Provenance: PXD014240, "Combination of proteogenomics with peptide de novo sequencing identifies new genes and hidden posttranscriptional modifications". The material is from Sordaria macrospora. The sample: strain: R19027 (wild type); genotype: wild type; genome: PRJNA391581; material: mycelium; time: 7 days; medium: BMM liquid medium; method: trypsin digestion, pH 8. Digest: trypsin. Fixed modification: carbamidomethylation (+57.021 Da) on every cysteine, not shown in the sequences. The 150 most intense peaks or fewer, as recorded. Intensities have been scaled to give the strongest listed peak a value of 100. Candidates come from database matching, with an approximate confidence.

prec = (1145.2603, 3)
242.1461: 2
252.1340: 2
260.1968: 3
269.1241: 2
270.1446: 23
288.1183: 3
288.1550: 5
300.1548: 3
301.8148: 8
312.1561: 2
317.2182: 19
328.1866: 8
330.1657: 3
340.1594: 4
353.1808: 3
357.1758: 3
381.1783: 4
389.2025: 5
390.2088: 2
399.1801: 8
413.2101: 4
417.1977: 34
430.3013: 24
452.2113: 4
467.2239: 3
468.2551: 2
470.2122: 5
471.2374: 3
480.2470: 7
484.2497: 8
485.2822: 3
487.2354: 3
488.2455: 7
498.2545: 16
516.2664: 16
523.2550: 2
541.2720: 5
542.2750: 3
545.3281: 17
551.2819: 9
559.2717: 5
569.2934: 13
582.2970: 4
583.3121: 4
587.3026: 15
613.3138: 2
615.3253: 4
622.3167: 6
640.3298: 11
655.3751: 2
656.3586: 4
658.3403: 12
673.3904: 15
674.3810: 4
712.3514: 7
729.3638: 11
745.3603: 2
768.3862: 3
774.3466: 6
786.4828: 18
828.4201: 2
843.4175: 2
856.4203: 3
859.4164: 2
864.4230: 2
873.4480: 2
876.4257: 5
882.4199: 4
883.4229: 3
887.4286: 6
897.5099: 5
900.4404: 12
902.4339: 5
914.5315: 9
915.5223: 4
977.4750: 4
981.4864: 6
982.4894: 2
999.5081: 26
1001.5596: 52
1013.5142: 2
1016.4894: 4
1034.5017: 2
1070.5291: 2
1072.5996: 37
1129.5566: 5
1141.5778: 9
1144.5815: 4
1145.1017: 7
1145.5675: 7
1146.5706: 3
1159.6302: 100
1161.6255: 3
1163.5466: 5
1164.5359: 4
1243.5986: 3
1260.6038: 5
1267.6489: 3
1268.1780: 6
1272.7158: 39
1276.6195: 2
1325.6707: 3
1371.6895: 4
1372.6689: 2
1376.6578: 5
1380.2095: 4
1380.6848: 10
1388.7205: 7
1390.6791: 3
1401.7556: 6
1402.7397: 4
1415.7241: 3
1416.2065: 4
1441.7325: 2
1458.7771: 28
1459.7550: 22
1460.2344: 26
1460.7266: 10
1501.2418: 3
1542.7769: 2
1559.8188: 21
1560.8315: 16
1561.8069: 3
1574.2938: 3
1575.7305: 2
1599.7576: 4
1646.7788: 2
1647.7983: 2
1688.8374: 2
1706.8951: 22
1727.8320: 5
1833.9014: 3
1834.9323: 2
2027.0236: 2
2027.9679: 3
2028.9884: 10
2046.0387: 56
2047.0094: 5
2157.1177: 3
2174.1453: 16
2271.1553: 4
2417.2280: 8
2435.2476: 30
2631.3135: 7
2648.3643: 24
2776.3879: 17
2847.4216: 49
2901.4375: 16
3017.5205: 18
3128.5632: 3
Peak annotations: y2 260.1968, int PNG 269.1241, b3-H2O 270.1446, int TGE 288.1183, b3 288.1550, int EVA 300.1548, int TVE-H2O 312.1561, y3 317.2182, int VEV 328.1866, int TVE 330.1657, int PNGA 340.1594, int LQD 357.1758, a4 389.2025, a4 isotope 390.2088, b4 417.1977, y4 430.3013, b5-H2O 498.2545, b5 516.2664, y5 545.3281, b6-H2O 569.2934, b6 587.3026, b7-H2O 640.3298, y6-H2O 655.3751, y6-NH3 656.3586, b7 658.3403, y6 673.3904, b8-H2O 768.3862, y8-NH3 897.5099, b9 900.4404, y8 914.5315, b10 999.5081, y9 1001.5596, y10 1072.5996, b11-NH3 1129.5566, y11 1159.6302, b12-NH3 1243.5986, y12 1272.7158, b13-NH3 1371.6895, b27-NH3^2+ 1372.6689, y26-NH3^2+ 1380.2095, b13 1388.7205, y13 1401.7556, y27-NH3^2+ 1415.7241, y14 1458.7771, y28^2+ 1459.7550, y15 1559.8188, y15 isotope 1560.8315, y16 1706.8951, y20 2046.0387, y21-NH3 2157.1177, y21 2174.1453, y22-NH3 2271.1553, y23-H2O 2417.2280, y23 2435.2476, y25 2648.3643
Top hit: STVEVAAQNVFNKPNGAFTGEISASQLQDLGIK - almost certain
Modified residues: none; Monoisotopic mass: 3432.7525 Da; Intensity explained: 62%; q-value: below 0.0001; From protein: Triosephosphate isomerase (SMACR_02004, A0A8S8ZJU5); Location: 57-89; Protein's organism: Sordaria macrospora; Neutral mass: 3432.759 Da